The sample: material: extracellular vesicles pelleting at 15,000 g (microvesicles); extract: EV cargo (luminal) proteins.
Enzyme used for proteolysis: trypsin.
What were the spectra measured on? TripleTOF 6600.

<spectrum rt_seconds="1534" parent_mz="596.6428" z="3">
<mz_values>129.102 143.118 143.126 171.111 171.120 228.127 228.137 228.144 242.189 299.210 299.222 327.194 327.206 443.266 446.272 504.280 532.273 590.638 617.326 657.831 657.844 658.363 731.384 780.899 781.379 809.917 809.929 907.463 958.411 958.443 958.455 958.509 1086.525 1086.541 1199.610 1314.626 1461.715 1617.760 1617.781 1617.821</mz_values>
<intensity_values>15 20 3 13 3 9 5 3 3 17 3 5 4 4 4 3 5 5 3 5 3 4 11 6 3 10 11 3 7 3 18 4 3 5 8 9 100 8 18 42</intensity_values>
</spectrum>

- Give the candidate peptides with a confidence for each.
  GLGVFDIKPDESSPAQK 0.99

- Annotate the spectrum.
  1461.72 y13, 1617.82 y15, 143.12 a2, 299.21 a4, 129.10 y1-H2O, 171.11 b2, 1199.61 y11, 780.90 y14²⁺, 228.14 b3, 1086.54 y10, 657.83 y12²⁺, 590.64 parent-H2O³⁺, 327.21 b4, 443.27 y4, 958.44 y9, 617.33 y6, 504.28 internal FDIK, 242.19 internal IK